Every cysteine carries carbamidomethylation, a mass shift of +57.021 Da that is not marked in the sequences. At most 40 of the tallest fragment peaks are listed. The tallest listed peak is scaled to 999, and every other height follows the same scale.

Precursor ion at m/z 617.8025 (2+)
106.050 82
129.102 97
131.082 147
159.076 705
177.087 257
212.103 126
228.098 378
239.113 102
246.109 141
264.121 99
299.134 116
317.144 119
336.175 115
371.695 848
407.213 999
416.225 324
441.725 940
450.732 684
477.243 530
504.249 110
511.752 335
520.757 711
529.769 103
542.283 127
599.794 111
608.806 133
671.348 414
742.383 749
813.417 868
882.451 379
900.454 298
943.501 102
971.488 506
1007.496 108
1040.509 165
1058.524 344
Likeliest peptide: RSTAPSAAASASAS - very strong, 99%
Modifications: none; Molecular formula: C48H83N17O21; Calculated mass: 1233.5949 Da; Error: -3.6 ppm; Share of listed intensity explained: 86%; Bond coverage: 8 of 13; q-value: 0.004; From protein: Transcription intermediary factor 1-beta (TRIM28, Q13263); Position in protein: 32-45; Species: Homo sapiens; Measured neutral mass: 1233.590 Da
Interpreted peaks: y1 = 106.05; y2-H2O = 159.08; y2 = 177.09; y3-H2O = 246.11; y3 = 264.12; y4-H2O = 317.14; b7^2 = 336.18; b8^2 = 371.70; b9^2 = 407.21; b4 = 416.23; b10-H2O^2 = 441.73; b10^2 = 450.73; b11-H2O^2 = 477.24; b12-H2O^2 = 520.76; b12^2 = 529.77; p-H2O^2 = 608.81; b7 = 671.35; b8 = 742.38; b9 = 813.42; b10-H2O = 882.45; b10 = 900.45; a11 = 943.50; b11 = 971.49; b12-H2O = 1040.51; b12 = 1058.52

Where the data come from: This sample is of Homo sapiens origin. Experimental condition: strain: HEK293T; material: cells; genotype: FLAG-KAP1 overexpression. Enzyme used for proteolysis: trypsin. Instrument: Q Exactive; fragmentation: HCD.